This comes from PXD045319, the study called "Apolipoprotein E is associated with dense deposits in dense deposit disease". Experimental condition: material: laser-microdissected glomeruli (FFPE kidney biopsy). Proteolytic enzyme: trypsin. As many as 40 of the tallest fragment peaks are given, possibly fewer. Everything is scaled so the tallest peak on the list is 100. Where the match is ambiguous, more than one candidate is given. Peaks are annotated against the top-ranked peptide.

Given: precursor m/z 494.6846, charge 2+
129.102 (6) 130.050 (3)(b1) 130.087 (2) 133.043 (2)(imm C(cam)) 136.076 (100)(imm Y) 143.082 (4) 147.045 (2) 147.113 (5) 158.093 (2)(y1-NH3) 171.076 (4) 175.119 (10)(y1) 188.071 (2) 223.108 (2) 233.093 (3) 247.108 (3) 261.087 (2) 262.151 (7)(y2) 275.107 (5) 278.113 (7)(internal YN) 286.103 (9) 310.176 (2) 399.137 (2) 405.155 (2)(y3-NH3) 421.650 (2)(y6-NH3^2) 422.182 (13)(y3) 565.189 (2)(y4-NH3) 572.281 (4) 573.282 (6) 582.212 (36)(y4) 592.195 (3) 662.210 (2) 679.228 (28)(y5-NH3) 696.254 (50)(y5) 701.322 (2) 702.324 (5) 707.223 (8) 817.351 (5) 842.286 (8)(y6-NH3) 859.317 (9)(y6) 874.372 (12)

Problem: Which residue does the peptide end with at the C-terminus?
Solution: R, arginine.

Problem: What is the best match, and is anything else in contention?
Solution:
1) (+42.01)-SYNC(+57.02)C(+57.02)SR (99%)

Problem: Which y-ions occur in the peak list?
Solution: y1, y2, y3, y4, y5 and y6.

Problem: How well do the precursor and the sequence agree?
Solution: m/z (calc) = 494.6842; error = +0.8 ppm.

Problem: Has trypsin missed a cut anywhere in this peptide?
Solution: None present.